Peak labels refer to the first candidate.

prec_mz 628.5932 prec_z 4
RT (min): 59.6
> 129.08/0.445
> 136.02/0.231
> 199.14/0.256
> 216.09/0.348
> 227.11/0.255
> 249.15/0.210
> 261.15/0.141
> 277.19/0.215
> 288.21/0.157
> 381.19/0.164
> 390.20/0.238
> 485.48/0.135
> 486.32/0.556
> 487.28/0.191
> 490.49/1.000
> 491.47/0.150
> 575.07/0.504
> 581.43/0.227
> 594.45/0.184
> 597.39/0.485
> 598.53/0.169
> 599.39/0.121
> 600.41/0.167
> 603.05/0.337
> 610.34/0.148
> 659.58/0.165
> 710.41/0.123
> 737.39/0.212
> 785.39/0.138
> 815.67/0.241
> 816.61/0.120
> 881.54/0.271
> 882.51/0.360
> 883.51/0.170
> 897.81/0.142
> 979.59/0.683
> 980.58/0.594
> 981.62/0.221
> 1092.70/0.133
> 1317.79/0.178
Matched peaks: y(1)-H2O+ = 129.08 | immonium Y = 136.02 | b(2)-NH3+ = 199.14 | b(2)+ = 216.09 | y(2)+ = 261.15 | y(4)+ = 486.32 | y(4)+ M+1 = 487.28 | y(9)++ = 490.49 | y(5)-H2O+ = 581.43 | y(5)+ = 599.39 | b(12)++ = 710.41 | y(7)+ = 785.39 | b(14)++ = 815.67 | b(7)+ = 881.54 | y(8)+ = 882.51 | y(8)+ M+1 = 883.51 | y(16)++ = 897.81 | y(9)+ = 979.59 | y(10)+ = 1092.70
Hits:
* TNPEYIYAPLKEIPPADIPKNK: 0.90
Modifications: none; Elemental formula: C117H183N27O34; Precursor mass error: +0.6 ppm; Share of listed intensity explained: 54%; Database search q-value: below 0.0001; Source protein: NF-kappa-B-repressing factor (NKRF, O15226); Protein's organism: Homo sapiens

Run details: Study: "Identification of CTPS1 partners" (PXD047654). The biological source of the sample is Homo sapiens. Sample conditions: strain: HEK293T; material: cells; extract: GFP-Trap immunoprecipitate, on-bead tryptic digest. Digest: trypsin. The instrument was Orbitrap Fusion, and the fragmentation method was HCD. MS2 resolution: low (0.5 m/z tolerance).